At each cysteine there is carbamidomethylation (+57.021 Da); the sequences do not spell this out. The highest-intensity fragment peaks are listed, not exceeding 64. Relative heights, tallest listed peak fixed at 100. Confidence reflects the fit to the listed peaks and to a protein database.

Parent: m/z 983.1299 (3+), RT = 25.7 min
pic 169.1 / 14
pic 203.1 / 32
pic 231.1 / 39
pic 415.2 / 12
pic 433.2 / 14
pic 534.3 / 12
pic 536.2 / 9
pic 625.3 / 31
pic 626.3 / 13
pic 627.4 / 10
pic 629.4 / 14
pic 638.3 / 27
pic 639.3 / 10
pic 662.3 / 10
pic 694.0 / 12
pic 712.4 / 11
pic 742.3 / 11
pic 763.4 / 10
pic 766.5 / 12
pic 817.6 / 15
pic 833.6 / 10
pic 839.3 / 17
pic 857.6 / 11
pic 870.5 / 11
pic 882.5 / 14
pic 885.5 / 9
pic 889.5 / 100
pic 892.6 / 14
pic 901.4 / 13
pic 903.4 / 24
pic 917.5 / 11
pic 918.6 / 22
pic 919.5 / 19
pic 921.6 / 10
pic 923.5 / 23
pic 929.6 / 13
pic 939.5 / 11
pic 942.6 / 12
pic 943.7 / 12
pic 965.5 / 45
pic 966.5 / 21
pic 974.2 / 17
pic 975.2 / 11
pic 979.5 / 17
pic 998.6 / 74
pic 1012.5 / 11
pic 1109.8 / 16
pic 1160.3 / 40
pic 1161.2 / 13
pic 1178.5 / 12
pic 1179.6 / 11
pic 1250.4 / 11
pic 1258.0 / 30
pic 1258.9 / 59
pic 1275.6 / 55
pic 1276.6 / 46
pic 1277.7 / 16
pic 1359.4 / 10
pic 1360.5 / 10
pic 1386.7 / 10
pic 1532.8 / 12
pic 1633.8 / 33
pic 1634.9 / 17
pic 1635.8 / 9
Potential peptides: {"TESDPVTTNQAAVTEQPAQSETKEEEK": "firm"}
Monoisotopic mass: 2946.3578 Da | Explained intensity: 43% | Bonds covered: 13 of 26 | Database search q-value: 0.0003 | Precursor neutral mass: 2946.368 Da | Order not fixed by the main ion series: T1-E2, S3-D4, P5-V6, T8-V13, E15-Q16, A18-Q19, E24-K27
What each peak is: 203.1 a2+, 231.1 b2+, 415.2 b4-H2O+, 433.2 b4+, 534.3 y4+, 629.4 b6+, 638.3 y11++, 662.3 y5+, 712.4 b7-H2O+, 763.4 y6+, 817.6 y14++, 839.3 y23+++, 885.5 b17++, 892.6 y7+, 917.5 a9+, 979.5 y8+, 1109.8 y20++, 1160.3 y21++, 1178.5 y10+, 1179.6 y10+ iso1, 1258.0 y23++, 1275.6 y11+, 1276.6 y11+ iso1, 1359.4 y25++, 1386.7 y12-NH3+, 1532.8 y13+, 1633.8 y14+, 1634.9 y14+ iso1

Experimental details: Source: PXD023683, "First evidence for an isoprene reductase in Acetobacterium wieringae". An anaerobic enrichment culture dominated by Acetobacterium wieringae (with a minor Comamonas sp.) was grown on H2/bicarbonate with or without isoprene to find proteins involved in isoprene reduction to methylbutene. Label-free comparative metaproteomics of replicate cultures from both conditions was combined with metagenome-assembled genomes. The sample: organism: enrichment culture (Acetobacterium wieringae and Comamonas sp.); material: cells; medium: H2/bicarbonate minimal medium; treatment: isoprene; time: 10 days. The peptides result from digestion with trypsin. The peptide ions were fragmented by HCD; the mass spectrometer was Orbitrap Fusion Lumos. Fragment m/z values are accurate only to about 0.5.